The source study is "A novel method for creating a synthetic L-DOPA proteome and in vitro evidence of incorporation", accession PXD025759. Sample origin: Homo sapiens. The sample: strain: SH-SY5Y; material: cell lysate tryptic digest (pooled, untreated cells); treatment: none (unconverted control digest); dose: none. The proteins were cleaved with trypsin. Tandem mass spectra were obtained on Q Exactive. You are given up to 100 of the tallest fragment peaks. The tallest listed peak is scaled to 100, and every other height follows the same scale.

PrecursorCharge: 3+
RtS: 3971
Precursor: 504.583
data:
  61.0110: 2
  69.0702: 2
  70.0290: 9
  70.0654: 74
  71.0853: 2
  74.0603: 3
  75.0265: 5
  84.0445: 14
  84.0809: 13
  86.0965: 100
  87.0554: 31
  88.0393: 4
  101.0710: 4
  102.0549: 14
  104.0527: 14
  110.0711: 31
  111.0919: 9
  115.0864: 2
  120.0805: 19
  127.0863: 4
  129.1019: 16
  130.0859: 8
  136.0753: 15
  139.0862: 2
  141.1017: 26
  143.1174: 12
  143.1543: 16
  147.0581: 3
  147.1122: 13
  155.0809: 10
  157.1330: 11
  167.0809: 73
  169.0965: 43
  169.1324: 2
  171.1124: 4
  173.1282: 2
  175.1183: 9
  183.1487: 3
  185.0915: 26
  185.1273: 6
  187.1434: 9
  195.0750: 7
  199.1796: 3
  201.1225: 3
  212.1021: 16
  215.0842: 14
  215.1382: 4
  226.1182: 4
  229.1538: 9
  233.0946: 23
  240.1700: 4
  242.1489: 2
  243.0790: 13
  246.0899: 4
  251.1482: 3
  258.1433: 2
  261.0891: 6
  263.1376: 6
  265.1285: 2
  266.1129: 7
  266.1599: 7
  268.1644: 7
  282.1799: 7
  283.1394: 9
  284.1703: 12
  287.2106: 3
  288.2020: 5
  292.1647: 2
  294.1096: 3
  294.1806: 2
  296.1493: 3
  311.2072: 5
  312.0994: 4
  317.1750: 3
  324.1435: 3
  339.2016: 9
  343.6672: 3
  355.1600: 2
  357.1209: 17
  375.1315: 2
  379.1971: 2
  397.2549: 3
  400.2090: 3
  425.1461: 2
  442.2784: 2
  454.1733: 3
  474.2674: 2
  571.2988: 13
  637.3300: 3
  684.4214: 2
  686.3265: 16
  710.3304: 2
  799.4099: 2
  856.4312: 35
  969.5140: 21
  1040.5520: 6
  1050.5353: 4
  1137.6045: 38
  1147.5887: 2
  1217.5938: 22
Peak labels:
y1 +K	147.1122
y1^2+	74.0603
y2 +H	284.1703
y3 +L	397.2549
y4 +C[Propionamide]	571.2988
y5 +D	686.3265
y5^2+	343.6672
y6 +I	799.4099
y6^2+	400.2090
y7 +G	856.4312
y8 +L	969.5140
y9 +A	1040.5520
y10 +P	1137.6045
b2 +EM	261.0891
b3 +N	375.1315
y1-18	129.1019
y1-17	130.0859
y2-18	266.1599
b2-18	243.0790
b3-18	357.1209
b4-18	454.1733
a1	102.0549
a2	233.0946
int. PA-28	141.1017
int. LG-28	143.1174
int. AL-28	157.1330
int. PA	169.0965
int. LG	171.1124
int. AL	185.1273
int. NP	212.1021
int. ALG	242.1489
int. MN	246.0899
int. LH	251.1482
int. PAL	282.1799
int. NPA	283.1394
int. PALG	339.2016
immonium P	70.0654
immonium E-18	84.0445
immonium K-17	84.0809
immonium L/I	86.0965
immonium N	87.0554
immonium D	88.0393
immonium M	104.0527
immonium H	110.0711
Call: EMNPALGIDC[Propionamide]LHK [99%]
PTMs: propionamide on C10; Chemical formula: C64H106N18O20S2; Monoisotopic mass: 1510.7272 Da; Intensity explained: 65%; Cleavages seen: 11 of 12; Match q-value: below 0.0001; Species: Homo sapiens; Neutral mass: 1510.727 Da; Stretches of unproven order: E1-M2